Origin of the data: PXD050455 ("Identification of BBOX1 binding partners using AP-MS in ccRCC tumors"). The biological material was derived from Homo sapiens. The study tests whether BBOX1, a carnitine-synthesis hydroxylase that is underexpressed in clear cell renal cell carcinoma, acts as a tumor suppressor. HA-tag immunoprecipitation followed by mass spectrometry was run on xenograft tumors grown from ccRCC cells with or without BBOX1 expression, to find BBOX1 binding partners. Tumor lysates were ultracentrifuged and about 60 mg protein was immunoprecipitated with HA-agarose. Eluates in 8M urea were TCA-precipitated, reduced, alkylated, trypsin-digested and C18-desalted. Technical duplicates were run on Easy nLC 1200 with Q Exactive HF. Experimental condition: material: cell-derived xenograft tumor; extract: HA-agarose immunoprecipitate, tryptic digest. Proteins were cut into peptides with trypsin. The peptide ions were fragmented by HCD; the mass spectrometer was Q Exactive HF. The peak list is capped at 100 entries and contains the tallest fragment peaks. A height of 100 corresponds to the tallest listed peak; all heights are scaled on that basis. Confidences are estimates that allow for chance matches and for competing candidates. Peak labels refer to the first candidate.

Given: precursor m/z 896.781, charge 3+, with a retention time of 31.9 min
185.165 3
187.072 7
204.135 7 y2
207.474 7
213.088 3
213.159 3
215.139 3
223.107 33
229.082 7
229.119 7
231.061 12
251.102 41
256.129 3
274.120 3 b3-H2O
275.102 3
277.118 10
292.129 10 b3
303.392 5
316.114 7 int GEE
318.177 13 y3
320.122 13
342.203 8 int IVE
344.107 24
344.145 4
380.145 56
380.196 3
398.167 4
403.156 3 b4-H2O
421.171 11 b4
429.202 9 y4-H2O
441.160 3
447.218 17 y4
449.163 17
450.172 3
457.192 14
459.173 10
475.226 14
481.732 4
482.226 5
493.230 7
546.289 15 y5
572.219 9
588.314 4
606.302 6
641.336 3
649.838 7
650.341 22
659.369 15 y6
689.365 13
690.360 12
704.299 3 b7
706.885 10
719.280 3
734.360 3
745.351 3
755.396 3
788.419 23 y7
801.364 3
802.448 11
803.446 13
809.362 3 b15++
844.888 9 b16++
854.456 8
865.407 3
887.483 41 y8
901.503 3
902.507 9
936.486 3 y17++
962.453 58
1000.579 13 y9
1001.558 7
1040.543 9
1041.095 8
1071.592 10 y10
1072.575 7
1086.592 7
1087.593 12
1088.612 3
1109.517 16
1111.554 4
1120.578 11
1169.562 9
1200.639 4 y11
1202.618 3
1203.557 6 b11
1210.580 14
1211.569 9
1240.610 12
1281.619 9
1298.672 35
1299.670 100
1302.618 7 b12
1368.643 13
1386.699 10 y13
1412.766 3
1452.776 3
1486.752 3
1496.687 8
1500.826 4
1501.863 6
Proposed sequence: SGFEPAS(fo)LKEEVGEEAIVELVENGK
Confidence in the match: 65%
Could also be: S(fo)GFEPASLKEEVGEEAIVELVENGK (10%); (fo)-SGFEPASLKEEVGEEAIVELVENGK (5%)
Measured neutral mass: 2687.321 Da